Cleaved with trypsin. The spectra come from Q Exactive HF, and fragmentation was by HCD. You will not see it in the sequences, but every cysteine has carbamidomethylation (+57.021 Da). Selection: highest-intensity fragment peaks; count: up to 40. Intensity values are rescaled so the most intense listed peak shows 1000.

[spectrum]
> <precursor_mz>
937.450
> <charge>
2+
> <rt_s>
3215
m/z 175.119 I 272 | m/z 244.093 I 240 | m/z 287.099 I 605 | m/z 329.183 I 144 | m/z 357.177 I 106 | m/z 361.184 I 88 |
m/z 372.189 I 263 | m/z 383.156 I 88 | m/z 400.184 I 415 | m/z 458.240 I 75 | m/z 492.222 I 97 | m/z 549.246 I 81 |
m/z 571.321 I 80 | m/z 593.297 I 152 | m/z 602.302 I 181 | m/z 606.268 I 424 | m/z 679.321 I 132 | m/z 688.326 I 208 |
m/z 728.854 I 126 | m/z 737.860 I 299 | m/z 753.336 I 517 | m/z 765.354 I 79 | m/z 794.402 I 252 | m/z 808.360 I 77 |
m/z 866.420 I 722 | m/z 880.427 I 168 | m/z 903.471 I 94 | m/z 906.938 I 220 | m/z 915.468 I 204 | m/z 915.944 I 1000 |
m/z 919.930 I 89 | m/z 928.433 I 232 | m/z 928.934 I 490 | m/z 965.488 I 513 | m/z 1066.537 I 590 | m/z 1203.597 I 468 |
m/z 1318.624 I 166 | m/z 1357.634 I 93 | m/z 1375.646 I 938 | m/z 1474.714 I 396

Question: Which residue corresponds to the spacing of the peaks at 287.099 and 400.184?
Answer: Gap of 113.085 observed, consistent with residue mass 113.084 for leucine or isoleucine (L/I).

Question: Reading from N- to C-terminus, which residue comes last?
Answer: Residue: arginine (R).

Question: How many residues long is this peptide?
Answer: Residues: 18.

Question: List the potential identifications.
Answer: [+43.0058]-AGDIVGDHTVLFGGMGER, probability 85%

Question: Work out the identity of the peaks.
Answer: 1375.646 y13, 866.420 y8, 287.099 b3, 1066.537 y10, 753.336 y7, 965.488 y9, 928.934 prec-NH3++, 1203.597 y11, 606.268 y6, 400.184 b4, 1474.714 y14, 737.860 y14++, 175.119 y1, 372.189 a4, 794.402 y15++, 688.326 y13++, 602.302 y11++, 880.427 y17++, 1318.624 y12, 593.297 y11-H2O++, 679.321 y13-H2O++, 728.854 y14-H2O++, 492.222 y4, 1357.634 y13-H2O, 361.184 y3, 549.246 y5, 808.360 b8

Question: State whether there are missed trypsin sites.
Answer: No site was missed.

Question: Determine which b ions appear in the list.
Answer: b3, b4 and b8.